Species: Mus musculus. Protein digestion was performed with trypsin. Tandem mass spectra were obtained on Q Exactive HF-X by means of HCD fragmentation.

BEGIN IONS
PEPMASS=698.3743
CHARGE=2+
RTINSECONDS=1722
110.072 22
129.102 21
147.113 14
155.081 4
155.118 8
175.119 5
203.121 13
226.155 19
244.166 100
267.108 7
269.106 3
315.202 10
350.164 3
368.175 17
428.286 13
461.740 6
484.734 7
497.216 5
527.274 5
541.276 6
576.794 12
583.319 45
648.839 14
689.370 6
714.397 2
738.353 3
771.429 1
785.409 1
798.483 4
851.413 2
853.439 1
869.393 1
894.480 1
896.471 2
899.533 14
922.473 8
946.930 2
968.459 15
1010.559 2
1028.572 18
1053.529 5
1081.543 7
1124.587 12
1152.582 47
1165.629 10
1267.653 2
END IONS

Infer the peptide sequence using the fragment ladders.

Precursor m/z 698.3743, charge 2+, neutral mass 1394.734 Da.

Beginning at water plus a proton (19.018), read the y ions from the C-terminus:
y1 147.113: +128.095 = K
y2 244.166: +97.053 = P
y3 315.202: +71.036 = A
y4 428.286: +113.084 = L/I
y ion 798.483: +370.197 = a stretch that the mass alone does not identify
y ion 899.533: +101.050 = T
y ion 1028.572: +129.039 = E
y ion 1165.629: +137.057 = H
Step from the final y ion to the whole peptide (MH+): 230.11 = possibly M + V

b ladder from the N-terminus, baseline proton = 1.007:
b ion 368.175: +367.168 = a stretch that the mass alone does not identify
b ion 497.216: +129.041 = E
b ion 853.439: +356.223 = a stretch that the mass alone does not identify
b ion 968.459: +115.020 = D
b ion 1081.543: +113.084 = L/I
b ion 1152.582: +71.039 = A
MH+ minus water minus the last b ion: 225.15 = possibly K + P

Between the cleavages of b 853.439 and y 798.483, by the precursor mass: 255.17 = possibly R + V

Partial sequence: <gap 230.11>HET<gap 255.17>DLAPK. I and L are not distinguished.

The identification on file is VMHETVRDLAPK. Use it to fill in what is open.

Gap 230.11 -> VM (230.109)
Gap 255.17 -> VR (255.170)
The peptide's calculated mass is 1394.734 Da.

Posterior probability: 99%
Identified fragments: 147.113 = y1; 244.166 = y2; 315.202 = y3; 428.286 = y4; 798.483 = y7; 899.533 = y8; 1028.572 = y9; 1165.629 = y10; 583.319 = y10^2+; 648.839 = y11^2+; 368.175 = b3; 497.216 = b4; 853.439 = b7; 968.459 = b8; 484.734 = b8^2+; 1081.543 = b9; 541.276 = b9^2+; 1152.582 = b10; 576.794 = b10^2+; 129.102 = y1-H2O; 226.155 = y2-H2O; 1010.559 = y9-H2O; 350.164 = b3-H2O; 203.121 = a2; 1124.587 = a10; 689.370 = parent-H2O^2+; 267.108 = HE internal; 269.106 = MH internal; 110.072 = immonium H